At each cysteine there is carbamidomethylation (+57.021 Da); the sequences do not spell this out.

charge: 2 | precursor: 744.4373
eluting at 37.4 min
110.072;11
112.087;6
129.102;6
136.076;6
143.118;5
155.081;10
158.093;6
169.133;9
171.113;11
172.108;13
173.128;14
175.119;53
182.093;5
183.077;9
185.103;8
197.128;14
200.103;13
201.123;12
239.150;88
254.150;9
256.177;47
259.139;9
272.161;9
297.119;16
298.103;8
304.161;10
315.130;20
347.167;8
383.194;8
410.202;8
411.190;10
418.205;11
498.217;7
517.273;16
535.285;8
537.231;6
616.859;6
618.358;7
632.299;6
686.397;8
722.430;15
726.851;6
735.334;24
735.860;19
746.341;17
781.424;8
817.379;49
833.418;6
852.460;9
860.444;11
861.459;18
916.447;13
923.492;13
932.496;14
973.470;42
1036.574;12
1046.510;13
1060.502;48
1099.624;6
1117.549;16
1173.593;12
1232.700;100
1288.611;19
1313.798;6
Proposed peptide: VRPVLAAYGATITR [0.99]
Monoisotopic mass: 1486.8620 Da; Precursor mass error: -1.3 ppm; Intensity explained: 37%; Protein match: 3-hydroxyisobutyrate dehydrogenase (mmsB, Q0RCX7); Position in protein: 147-160; Taxon: Frankia alni; Order not fixed by the main ion series: V1-R2, P3-V4, G9-T11, I12-T13
Interpreted peaks: 1232.70 is y12 | 239.15 is b2-NH3 | 175.12 is y1 | 256.18 is b2 | 923.49 is y9 | 1036.57 is y10 | 259.14 is y2-NH3 | 852.46 is y8 | 686.40 is y13-NH3++ | 781.42 is y7 | 618.36 is y6 | 616.86 is y12++ | 1099.62 is b11 | 136.08 is Imm-Y | 112.09 is Imm-R-NH3 | 158.09 is y1-NH3
Another precursor seems to contribute: QADLSGVANDVAGDR, charge 2, m/z 744.35; its peaks: 200.10 is b2 | 315.13 is b3 | 347.17 is y3 | 418.21 is y4 | 517.27 is y5 | 632.30 is y6 | 746.34 is y7 | 817.38 is y8 | 916.45 is y9 | 973.47 is y10 | 1060.50 is y11 | 1173.59 is y12 | 1288.61 is y13

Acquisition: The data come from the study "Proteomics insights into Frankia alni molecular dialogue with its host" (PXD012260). Sample organism: Frankia alni ACN14a. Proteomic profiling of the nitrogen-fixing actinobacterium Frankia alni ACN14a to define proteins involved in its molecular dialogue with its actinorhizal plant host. Sample details: strain: ACN14a. Enzymatic digestion was performed using trypsin. Measured on Q Exactive.